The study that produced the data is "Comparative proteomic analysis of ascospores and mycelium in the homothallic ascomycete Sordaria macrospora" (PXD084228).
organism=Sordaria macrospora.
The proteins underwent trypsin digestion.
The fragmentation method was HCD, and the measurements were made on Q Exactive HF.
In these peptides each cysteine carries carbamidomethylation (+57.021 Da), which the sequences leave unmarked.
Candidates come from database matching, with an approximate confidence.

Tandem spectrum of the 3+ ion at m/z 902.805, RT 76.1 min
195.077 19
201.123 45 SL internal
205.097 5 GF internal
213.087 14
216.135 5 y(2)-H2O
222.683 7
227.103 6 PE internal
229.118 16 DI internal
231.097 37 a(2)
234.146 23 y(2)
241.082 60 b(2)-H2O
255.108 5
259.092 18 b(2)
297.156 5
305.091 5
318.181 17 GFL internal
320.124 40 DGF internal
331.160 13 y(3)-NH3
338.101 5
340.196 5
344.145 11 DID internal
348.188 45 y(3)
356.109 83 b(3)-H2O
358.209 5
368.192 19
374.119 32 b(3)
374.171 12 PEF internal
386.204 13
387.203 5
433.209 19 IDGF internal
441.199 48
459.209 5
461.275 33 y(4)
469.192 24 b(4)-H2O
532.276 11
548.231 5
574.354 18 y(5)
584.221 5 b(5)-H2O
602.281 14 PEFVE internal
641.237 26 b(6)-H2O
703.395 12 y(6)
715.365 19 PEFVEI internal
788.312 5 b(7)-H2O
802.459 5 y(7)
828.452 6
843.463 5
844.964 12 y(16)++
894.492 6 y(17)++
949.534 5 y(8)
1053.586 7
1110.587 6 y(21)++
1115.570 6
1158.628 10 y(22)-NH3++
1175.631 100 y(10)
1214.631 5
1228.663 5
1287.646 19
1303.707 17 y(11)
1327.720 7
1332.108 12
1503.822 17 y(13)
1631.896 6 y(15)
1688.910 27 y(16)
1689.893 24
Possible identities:
- EEDIDGFLVGGASLKPEFVEIINSK (0.99)
Modified residues: none | Intensity explained: 76% | Source protein: Triosephosphate isomerase (SMACR_02004, A0A8S8ZJU5) | Location: 225-249 | Neutral mass: 2705.393 Da | Stretches of unproven order: D5-L8, G11-A12, S13-L14, P16-E17, S24-K25